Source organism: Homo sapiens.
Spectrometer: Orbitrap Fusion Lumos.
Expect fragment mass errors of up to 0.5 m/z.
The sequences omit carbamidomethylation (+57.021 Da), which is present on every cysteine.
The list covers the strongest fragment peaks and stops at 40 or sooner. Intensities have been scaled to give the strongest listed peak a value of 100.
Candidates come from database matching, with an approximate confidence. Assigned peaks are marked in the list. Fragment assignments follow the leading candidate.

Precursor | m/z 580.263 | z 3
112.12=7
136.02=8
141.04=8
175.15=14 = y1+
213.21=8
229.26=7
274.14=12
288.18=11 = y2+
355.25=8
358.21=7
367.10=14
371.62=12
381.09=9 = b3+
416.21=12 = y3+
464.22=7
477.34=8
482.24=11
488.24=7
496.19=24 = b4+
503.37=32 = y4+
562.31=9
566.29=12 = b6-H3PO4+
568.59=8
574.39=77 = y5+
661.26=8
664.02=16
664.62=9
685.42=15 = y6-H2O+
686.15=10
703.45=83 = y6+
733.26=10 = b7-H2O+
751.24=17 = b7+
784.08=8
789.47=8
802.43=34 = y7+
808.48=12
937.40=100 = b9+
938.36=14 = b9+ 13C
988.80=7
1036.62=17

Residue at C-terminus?
Arginine, symbol R.

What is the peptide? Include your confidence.
RGS[Phospho]DPASGEVEASQLR
Est. probability: 99%
Next best: none

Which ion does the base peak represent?
The peak at m/z 937.40 comes from b9+, that is, the first 9 residues (RGSDPASGE), charge 1+.

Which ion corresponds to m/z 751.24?
m/z 751.24 is labelled b7+, which refers to the first 7 residues (RGSDPAS), charge 1+.

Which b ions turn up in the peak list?
b3, b4, b7 and b9.